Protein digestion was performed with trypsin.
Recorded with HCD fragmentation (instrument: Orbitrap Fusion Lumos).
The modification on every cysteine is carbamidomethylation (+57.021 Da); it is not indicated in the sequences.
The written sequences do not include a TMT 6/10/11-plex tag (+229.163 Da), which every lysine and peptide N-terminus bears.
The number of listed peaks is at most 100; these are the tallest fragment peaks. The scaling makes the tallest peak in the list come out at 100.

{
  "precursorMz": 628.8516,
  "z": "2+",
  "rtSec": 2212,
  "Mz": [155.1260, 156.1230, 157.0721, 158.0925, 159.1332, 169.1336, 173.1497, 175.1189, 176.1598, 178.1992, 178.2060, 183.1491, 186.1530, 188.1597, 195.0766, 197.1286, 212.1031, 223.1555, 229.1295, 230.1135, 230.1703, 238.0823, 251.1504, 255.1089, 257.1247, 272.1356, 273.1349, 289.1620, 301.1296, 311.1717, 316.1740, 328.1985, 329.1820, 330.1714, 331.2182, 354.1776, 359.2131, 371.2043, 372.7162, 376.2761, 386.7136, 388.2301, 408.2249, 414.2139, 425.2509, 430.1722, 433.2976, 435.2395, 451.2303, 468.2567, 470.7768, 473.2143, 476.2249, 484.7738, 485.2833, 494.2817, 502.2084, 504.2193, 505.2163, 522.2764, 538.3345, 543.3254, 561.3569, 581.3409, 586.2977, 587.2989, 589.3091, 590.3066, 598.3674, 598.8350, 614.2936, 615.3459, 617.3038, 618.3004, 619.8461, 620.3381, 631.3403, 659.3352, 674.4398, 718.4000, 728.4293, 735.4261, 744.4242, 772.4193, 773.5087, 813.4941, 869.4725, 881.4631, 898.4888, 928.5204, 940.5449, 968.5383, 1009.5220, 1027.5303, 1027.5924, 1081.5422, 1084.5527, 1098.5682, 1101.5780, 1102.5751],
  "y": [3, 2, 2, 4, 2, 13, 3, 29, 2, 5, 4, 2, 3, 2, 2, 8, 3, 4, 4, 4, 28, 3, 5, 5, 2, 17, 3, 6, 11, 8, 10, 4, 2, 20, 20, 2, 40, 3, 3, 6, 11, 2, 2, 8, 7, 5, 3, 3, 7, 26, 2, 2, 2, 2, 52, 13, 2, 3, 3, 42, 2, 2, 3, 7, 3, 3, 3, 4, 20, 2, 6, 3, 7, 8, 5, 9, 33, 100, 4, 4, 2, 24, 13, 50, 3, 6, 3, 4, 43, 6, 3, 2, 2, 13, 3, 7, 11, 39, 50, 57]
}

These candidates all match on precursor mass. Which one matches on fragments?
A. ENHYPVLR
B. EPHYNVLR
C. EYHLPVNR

C, namely EYHLPVNR.

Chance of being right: 99%
What each peak is: 175.1189: y1 | 289.1620: y2 | 388.2301: y3 | 485.2833: y4 | 598.3674: y5 | 735.4261: y6 | 898.4888: y7 | 359.2131: b1 | 522.2764: b2 | 659.3352: b3 | 772.4193: b4 | 386.7136: b4²⁺ | 869.4725: b5 | 435.2395: b5²⁺ | 968.5383: b6 | 484.7738: b6²⁺ | 158.0925: y1-NH3 | 272.1356: y2-NH3 | 371.2043: y3-NH3 | 468.2567: y4-NH3 | 581.3409: y5-NH3 | 718.4000: y6-NH3 | 881.4631: y7-NH3 | 331.2182: a1 | 494.2817: a2 | 631.3403: a3 | 744.4242: a4 | 940.5449: a6 | 619.8461: precursor-H2O²⁺ | 620.3381: precursor-NH3²⁺ | 169.1336: internal PV-CO | 197.1286: internal PV | 223.1555: internal HL-CO | 251.1504: internal HL | 273.1349: internal YH-CO | 301.1296: internal YH | 311.1717: internal PVN | 414.2139: internal YHL | 230.1703: whole tag